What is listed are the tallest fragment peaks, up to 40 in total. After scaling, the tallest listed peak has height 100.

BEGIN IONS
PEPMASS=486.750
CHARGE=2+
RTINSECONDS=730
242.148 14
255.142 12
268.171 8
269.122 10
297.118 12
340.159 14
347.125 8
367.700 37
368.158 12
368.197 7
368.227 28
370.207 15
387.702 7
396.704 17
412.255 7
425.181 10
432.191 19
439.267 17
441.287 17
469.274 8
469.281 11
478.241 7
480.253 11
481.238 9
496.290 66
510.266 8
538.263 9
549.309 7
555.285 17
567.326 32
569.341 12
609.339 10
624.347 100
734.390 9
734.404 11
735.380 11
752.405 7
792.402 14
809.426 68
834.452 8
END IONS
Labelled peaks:
y7: 624.347
y9: 809.426
y5: 496.290
y6: 567.326
y3: 368.227
y9-NH3(2+): 396.704
y4: 439.267
int. GAL: 242.148
y9-NH3: 792.402
y2: 255.142
y8-NH3: 735.380
y8: 752.405
precursor-NH3(2+): 478.241
y8-NH3(2+): 368.197
Candidates: {"YGQGAGALVH": "very strong, 99%"}
Calculated mass: 971.4825 Da
Backbone bonds with an ion: 8 of 9
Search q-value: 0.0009
Measured neutral mass: 971.485 Da
Stretches of unproven order: V9-H10

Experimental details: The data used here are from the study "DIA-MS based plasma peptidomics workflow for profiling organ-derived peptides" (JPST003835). The sample under study is from Mus musculus. The sample: material: kidney; extract: endogenous peptide extract. Prep note: protease digestion skipped. The measurements were made on timsTOF HT.